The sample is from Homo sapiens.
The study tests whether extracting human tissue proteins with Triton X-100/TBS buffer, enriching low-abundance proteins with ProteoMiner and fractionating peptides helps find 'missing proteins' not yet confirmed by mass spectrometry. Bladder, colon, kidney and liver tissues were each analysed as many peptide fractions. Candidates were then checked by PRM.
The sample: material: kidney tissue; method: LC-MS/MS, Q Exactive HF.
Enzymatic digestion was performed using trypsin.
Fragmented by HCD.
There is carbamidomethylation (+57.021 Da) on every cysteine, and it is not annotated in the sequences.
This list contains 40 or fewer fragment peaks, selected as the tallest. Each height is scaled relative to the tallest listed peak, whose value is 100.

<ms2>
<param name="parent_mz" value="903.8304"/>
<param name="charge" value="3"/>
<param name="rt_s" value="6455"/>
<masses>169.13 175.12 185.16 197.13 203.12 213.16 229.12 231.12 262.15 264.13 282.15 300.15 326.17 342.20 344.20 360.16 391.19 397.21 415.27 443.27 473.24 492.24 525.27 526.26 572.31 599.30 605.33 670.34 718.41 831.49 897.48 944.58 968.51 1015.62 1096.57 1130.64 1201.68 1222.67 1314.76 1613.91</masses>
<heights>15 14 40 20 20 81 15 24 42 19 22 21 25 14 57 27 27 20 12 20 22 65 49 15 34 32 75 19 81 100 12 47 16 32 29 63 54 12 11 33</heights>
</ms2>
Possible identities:
1) LVMVEPVEAQPTTLADAIILLTESR (99%)
Modified residues: none
Chemical formula: C120H205N29O39S
Calculated monoisotopic mass: 2708.4670 Da
Error: +0.9 ppm
Share of listed intensity explained: 92%
Protein match: Calpain-15 (CAPN15, O75808)
Location: 939-963
Organism: Homo sapiens
Precursor neutral mass: 2708.469 Da
What each peak is: 169.13 int. PV-CO; 175.12 y1; 185.16 a2; 197.13 int. PV; 203.12 int. VM-CO; 213.16 b2; 229.12 int. VE; 231.12 int. VM; 262.15 y2; 282.15 int. VEA-H2O; 300.15 int. VEA; 326.17 int. VEP; 344.20 b3; 360.16 int. MVE; 391.19 y3; 397.21 int. PVEA; 415.27 a4; 443.27 b4; 492.24 y4; 525.27 int. PVEAQ; 572.31 b5; 599.30 int. PTTLAD; 605.33 y5; 718.41 y6; 831.49 y7; 897.48 b8; 944.58 y8; 968.51 b9; 1015.62 y9; 1096.57 b10; 1130.64 y10; 1201.68 y11; 1314.76 y12; 1613.91 y15